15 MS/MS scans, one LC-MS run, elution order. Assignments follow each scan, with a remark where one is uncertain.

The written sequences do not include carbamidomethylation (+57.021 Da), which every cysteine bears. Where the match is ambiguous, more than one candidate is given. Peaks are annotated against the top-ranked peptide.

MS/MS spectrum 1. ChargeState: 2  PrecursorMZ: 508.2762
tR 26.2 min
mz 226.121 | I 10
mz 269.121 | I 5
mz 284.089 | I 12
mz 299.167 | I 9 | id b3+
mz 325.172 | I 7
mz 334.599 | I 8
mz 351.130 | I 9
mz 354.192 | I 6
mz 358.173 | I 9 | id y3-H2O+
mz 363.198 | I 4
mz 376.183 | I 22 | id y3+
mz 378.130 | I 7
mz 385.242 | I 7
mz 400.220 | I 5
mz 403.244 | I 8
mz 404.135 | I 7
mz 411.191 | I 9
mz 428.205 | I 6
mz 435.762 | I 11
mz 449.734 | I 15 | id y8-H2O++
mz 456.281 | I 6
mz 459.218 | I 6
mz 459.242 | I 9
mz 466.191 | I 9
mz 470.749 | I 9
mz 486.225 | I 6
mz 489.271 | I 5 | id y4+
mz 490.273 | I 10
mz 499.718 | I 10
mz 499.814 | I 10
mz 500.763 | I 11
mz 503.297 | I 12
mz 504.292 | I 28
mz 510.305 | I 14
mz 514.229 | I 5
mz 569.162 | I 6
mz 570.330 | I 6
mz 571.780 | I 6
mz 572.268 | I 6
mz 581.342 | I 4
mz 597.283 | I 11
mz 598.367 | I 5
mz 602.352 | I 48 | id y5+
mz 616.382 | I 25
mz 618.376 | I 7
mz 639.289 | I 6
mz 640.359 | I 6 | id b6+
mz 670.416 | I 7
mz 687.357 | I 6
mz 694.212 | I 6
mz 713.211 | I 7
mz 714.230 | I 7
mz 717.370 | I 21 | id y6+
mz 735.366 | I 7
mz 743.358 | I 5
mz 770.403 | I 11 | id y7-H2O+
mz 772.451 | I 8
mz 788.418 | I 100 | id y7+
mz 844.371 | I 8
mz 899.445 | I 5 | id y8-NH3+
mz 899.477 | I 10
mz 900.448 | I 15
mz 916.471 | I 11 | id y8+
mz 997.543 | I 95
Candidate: VQADLIDNK [0.99]

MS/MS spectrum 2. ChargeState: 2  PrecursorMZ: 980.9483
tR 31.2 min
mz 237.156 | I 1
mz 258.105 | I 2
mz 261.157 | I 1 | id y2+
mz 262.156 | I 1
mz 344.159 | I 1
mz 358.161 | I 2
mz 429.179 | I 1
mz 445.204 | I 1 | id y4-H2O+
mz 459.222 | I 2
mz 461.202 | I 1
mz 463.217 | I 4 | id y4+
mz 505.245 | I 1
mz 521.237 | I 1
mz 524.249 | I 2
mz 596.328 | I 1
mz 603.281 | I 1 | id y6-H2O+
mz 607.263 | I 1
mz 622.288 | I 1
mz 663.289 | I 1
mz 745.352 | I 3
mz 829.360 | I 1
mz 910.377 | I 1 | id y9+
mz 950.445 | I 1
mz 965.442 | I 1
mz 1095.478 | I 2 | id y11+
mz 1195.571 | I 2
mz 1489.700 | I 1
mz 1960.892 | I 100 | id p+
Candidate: ASGGEAFFVKGDSSSASDNK [0.60]; alternatively something else [0.40]

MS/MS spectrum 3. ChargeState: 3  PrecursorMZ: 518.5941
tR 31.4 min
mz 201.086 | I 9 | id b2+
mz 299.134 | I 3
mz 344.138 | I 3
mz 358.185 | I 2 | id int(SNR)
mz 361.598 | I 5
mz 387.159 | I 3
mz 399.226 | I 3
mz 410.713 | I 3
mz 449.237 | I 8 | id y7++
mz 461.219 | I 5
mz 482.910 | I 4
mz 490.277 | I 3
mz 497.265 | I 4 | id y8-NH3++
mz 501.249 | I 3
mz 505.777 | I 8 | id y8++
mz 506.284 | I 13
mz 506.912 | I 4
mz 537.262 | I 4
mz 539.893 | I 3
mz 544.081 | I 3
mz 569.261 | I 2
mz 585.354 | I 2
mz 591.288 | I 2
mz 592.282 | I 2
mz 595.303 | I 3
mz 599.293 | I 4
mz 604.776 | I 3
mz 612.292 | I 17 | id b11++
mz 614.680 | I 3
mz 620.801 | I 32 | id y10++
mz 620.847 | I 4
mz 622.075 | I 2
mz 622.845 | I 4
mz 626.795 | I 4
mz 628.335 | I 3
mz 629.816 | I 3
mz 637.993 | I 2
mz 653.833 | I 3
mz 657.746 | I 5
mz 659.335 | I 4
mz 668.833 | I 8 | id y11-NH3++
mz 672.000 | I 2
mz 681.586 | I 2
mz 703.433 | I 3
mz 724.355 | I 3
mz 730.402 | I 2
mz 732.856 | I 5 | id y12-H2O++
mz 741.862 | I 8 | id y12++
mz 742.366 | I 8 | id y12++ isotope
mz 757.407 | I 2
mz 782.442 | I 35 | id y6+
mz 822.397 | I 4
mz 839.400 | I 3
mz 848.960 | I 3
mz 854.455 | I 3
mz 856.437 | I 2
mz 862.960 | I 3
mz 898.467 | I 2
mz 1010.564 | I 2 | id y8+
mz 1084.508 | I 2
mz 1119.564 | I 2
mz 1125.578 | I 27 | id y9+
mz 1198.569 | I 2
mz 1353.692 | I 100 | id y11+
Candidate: AEIDDIDHLSNRR [0.99]

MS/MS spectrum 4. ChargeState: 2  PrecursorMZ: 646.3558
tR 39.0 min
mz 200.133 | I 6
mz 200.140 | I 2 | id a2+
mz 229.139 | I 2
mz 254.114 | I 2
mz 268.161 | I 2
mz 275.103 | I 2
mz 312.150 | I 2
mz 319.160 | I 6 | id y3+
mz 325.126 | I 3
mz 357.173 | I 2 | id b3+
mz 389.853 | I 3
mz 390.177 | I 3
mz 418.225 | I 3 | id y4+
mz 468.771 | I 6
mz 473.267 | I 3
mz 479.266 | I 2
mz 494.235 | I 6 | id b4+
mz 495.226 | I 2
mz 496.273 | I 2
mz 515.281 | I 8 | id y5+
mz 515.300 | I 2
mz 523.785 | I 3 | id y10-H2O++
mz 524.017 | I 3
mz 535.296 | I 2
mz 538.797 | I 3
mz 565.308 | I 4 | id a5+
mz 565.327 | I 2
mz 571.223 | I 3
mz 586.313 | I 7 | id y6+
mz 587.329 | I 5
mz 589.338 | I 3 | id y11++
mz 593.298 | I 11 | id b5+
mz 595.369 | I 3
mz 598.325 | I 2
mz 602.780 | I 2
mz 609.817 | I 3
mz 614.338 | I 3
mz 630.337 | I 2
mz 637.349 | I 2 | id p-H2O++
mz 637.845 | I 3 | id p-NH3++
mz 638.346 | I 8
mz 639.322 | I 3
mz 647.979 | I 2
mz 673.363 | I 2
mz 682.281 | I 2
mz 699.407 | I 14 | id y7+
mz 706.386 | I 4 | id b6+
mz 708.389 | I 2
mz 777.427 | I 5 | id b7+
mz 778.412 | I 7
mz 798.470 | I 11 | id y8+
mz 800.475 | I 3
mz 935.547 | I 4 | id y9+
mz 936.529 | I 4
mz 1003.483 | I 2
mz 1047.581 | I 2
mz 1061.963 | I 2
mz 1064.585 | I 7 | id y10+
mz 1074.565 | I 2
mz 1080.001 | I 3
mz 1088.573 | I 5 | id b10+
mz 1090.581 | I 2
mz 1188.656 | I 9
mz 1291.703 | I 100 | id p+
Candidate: NIEHVLAPVDGK [0.99]

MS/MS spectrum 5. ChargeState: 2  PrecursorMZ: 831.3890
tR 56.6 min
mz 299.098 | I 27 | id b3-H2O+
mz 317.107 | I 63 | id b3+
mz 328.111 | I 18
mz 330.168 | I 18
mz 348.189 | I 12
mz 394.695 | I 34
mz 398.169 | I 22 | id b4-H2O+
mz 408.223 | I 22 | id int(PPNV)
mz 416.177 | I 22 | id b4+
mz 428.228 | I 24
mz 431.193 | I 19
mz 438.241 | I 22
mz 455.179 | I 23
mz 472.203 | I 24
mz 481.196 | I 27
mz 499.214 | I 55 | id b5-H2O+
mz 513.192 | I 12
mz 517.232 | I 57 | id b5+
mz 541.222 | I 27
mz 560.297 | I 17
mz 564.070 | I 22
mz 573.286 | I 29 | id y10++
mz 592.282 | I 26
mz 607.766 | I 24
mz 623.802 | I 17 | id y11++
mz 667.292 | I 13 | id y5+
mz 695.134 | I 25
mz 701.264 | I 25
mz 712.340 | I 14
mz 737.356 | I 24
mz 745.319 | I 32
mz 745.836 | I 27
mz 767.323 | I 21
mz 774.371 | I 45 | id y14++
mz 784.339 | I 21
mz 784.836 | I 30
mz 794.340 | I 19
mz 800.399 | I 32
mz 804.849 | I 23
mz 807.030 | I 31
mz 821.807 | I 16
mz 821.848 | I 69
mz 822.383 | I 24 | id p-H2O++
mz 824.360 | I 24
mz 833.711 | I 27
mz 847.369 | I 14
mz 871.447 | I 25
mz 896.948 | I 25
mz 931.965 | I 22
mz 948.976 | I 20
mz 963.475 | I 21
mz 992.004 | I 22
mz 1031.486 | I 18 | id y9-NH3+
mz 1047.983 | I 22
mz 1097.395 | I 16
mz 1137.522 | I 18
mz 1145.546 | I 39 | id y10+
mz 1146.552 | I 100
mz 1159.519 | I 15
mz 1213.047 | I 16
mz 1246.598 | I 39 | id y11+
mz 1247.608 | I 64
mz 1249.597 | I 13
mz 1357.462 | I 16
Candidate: NDSVTPPNVAEEFDK [0.90]

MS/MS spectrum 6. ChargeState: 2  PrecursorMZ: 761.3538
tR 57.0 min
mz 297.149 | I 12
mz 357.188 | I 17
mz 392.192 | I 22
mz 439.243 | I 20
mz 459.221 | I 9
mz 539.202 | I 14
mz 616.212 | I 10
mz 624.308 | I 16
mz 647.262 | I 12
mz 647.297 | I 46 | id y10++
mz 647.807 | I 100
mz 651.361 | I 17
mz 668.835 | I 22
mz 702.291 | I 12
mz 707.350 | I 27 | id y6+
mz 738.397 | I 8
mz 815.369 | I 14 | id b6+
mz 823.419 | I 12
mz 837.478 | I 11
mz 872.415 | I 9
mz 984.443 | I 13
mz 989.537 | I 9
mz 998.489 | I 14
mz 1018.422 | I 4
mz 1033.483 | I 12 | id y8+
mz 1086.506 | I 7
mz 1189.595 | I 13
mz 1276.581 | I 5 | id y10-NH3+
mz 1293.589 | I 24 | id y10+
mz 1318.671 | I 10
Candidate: LDPYYYNSVMTR [0.90]

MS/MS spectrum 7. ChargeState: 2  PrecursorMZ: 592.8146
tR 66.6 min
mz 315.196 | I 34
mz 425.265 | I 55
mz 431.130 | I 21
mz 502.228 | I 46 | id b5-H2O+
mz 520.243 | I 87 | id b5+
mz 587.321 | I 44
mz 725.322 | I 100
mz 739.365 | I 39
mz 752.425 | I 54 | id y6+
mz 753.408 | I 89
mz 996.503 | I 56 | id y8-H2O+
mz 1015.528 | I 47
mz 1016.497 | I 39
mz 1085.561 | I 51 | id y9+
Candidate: VADFSIEYLK [0.90]

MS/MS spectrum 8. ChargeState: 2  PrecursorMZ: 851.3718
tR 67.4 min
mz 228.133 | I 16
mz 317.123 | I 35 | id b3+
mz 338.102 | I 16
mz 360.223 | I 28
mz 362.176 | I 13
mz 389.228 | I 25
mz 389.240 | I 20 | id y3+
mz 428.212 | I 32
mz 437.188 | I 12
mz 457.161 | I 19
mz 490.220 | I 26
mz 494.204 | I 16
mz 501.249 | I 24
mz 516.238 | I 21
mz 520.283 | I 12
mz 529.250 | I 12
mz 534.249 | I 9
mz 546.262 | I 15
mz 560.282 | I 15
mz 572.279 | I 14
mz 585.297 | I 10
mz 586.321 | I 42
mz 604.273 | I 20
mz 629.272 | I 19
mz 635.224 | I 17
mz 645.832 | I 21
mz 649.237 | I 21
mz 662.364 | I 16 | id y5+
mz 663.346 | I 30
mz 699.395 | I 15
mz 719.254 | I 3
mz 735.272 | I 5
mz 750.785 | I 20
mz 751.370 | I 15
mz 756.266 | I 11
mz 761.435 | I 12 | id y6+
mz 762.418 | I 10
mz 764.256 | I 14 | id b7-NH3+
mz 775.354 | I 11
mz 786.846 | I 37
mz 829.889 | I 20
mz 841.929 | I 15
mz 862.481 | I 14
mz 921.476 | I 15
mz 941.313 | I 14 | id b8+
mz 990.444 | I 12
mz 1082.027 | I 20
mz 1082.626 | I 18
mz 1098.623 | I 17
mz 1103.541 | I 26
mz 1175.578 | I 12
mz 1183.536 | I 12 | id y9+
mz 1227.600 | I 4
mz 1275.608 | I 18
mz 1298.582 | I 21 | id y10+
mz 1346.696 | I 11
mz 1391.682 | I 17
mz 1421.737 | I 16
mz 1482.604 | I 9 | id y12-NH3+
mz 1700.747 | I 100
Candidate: MANSDDFCVCILEK [0.90]

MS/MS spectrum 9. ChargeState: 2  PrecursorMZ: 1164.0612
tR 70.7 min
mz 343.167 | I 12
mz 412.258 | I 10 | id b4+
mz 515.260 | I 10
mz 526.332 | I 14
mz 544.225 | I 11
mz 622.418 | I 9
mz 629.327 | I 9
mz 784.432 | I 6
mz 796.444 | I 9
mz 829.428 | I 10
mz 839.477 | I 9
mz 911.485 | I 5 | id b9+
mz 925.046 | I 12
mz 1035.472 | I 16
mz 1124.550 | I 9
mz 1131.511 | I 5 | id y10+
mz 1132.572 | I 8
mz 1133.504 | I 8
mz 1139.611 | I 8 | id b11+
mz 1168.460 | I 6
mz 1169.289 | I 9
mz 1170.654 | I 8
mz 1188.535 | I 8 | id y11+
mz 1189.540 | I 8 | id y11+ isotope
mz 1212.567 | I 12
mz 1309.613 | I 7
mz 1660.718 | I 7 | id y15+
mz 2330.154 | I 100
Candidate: IQIGAAIEDLDGPPEDM[Oxidation]SVQGR [0.90]

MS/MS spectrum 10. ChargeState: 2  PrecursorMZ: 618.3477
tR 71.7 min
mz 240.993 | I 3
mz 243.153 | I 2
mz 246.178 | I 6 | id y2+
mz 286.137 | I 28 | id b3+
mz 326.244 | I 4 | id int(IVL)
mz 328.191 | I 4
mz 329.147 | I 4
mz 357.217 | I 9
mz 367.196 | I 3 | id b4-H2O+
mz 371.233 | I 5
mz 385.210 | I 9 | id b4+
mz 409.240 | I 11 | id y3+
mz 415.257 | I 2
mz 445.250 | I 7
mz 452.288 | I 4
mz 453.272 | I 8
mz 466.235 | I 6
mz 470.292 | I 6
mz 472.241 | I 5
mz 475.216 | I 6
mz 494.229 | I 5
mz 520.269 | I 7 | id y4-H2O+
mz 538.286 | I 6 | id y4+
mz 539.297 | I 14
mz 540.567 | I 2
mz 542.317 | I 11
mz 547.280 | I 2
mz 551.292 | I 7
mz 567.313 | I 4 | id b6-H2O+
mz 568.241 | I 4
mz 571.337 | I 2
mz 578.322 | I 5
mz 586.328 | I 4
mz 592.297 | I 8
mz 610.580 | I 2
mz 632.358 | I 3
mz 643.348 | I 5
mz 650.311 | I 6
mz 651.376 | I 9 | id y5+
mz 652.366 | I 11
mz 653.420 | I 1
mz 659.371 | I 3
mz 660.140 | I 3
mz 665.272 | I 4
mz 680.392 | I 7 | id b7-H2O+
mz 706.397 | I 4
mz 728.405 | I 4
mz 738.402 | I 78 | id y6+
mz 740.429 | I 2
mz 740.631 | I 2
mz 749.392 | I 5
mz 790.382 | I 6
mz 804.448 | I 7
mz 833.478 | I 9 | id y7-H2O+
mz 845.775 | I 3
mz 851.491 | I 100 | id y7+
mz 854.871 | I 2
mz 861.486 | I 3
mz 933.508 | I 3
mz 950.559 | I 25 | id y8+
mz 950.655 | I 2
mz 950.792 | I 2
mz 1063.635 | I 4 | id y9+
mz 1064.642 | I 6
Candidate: GDIVLSLEYVK [0.99]

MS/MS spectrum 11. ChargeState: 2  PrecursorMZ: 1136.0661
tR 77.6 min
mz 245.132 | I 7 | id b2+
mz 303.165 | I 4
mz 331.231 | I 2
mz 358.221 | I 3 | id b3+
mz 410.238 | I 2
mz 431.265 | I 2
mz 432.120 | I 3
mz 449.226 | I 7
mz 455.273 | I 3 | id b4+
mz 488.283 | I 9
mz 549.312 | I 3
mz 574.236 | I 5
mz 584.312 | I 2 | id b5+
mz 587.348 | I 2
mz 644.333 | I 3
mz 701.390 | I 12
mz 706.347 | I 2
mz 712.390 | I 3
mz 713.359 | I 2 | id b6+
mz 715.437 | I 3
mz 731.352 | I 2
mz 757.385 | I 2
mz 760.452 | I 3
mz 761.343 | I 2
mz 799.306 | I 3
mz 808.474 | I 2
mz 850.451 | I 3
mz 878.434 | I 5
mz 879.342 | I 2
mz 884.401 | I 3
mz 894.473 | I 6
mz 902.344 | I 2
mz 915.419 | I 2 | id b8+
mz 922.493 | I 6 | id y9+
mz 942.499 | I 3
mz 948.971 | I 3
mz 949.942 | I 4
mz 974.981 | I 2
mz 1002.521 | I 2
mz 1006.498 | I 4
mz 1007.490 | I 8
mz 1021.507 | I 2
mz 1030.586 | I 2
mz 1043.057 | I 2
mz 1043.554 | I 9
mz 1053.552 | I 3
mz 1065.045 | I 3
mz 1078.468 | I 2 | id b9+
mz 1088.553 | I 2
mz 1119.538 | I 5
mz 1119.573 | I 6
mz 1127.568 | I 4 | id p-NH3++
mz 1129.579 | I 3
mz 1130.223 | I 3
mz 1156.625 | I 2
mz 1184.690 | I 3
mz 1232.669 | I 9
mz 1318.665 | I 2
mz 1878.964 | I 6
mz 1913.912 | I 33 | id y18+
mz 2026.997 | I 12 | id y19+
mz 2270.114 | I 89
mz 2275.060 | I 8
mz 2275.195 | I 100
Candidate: LMIPEEDSYGTLGGFIVNSTK [0.90]

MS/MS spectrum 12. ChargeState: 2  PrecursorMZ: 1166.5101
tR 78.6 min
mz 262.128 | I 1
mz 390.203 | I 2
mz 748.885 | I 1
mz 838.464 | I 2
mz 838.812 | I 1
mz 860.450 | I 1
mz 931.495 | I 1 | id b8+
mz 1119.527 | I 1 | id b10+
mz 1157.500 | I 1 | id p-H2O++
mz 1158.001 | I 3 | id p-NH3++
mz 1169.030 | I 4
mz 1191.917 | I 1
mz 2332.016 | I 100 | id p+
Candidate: YPIISIEDGMYEDDWDGWK [0.60]; alternatively something else [0.40]

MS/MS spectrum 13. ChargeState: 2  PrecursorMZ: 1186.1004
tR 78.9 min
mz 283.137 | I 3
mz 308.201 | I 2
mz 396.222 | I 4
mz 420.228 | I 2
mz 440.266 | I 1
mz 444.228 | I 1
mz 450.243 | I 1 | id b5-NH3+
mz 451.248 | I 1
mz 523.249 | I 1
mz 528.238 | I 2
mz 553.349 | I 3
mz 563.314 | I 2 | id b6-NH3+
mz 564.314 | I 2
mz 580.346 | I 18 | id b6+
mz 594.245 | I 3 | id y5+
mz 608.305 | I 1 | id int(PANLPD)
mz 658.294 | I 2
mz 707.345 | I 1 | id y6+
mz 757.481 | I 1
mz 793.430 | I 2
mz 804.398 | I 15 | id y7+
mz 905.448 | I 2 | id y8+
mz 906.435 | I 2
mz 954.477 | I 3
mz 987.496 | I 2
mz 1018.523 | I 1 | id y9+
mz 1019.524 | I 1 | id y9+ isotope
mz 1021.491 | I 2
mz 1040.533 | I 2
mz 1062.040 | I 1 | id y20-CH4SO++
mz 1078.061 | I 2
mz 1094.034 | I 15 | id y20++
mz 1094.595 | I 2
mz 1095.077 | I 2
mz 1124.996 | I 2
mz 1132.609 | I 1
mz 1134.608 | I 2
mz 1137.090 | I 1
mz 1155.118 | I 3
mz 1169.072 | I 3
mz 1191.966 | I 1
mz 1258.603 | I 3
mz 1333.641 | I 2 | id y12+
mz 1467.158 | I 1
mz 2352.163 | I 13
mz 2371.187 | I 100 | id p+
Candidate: ALPANLPDFVEADITPLEM[Oxidation]GNK [0.90]

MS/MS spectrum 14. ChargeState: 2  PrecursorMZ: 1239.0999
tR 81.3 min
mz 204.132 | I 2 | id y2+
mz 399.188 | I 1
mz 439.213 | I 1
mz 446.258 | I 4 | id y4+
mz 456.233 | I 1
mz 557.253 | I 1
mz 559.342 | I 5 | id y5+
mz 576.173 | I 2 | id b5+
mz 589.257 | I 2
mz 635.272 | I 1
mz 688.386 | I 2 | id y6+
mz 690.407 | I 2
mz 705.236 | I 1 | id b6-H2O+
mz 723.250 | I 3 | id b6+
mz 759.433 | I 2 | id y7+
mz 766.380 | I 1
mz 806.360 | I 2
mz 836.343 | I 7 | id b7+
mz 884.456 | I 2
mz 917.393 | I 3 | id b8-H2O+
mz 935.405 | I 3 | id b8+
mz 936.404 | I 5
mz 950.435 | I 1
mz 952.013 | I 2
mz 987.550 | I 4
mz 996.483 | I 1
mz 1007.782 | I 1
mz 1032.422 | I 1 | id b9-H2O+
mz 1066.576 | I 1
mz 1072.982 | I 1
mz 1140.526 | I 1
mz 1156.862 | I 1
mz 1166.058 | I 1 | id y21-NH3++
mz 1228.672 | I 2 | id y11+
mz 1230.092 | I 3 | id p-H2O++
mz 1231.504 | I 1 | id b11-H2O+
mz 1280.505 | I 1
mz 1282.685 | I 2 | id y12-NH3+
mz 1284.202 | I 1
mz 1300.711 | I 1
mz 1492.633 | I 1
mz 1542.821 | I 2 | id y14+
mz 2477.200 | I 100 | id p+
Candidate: EDDSEFLVDQAEINLAEIEIGK [0.90]

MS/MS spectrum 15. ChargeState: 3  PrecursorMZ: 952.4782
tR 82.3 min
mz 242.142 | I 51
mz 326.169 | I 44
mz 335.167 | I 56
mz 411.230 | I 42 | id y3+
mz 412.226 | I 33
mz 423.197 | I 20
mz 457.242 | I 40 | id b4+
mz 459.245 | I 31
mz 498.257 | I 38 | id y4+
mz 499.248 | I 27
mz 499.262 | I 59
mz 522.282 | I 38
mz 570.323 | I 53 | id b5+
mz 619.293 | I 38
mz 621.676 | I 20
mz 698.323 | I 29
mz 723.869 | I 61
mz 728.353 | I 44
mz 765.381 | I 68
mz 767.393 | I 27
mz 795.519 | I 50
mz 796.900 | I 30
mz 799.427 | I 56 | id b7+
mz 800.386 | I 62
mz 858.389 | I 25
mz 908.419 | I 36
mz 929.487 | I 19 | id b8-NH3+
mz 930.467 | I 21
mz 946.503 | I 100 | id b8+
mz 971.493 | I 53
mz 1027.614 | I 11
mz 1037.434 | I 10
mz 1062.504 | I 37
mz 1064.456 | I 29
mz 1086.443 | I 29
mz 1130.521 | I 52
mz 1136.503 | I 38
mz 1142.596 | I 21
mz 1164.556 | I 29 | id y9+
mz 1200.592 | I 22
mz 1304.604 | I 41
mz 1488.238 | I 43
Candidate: TNQLIQTFPVSSEFVFENIYSTYK [0.90]

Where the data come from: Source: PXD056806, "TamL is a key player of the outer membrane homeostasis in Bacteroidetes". Sample source (organism): Flavobacterium johnsoniae. The sample: medium: CYE medium. The proteins had been digested by trypsin. What were the spectra measured on? timsTOF Pro.